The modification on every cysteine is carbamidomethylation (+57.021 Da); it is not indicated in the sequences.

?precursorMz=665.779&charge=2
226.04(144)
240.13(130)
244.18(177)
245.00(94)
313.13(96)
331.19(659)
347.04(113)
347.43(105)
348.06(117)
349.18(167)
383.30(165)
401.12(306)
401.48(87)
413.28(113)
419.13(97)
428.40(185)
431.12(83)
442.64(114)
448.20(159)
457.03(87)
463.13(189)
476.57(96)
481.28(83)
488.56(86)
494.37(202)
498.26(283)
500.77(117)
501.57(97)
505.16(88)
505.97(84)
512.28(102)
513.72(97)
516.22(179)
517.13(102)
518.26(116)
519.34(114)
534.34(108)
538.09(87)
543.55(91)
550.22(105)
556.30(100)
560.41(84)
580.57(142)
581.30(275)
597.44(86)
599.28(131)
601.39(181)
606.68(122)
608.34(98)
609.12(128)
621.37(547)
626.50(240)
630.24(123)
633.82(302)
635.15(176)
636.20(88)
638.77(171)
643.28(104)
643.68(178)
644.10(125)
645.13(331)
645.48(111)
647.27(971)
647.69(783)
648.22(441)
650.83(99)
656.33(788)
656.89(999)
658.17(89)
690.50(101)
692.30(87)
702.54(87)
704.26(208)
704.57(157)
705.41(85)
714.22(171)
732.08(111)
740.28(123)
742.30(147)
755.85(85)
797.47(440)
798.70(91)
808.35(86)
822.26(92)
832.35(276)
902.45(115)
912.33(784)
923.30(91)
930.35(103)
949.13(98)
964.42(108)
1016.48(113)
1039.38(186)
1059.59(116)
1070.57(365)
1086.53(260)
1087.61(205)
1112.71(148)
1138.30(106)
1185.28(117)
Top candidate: EMGTDESSYGVR
Match probability: 0.99
Also possible: none close
Elemental formula: C53H83N15O23S | Calculated monoisotopic mass: 1329.5507 Da | Intensity explained: 24% | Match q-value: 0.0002 | Organism: Prymnesium parvum | Measured neutral mass: 1329.543 Da
Peaks accounted for:
mz,ion
331.19,y3
401.12,b4-H2O
419.13,b4
494.37,y4
516.22,b5-H2O
534.34,b5
581.30,y5
656.89,prec-H2O 2+
797.47,y7
912.33,y8
1039.38,b10-H2O
1070.57,y10

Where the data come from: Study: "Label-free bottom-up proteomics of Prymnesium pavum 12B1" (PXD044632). Source species: Prymnesium parvum. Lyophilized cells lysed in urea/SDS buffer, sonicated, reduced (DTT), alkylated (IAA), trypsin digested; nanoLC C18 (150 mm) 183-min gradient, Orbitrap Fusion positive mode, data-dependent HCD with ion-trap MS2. Sample details: strain: 12B1; material: lyophilized cell pellet; extract: tryptic peptides (urea/SDS lysate). The digest was prepared with trypsin. The peptide ions were fragmented by CID; the mass spectrometer was Orbitrap Fusion. MS2 resolution: low (0.5 m/z tolerance).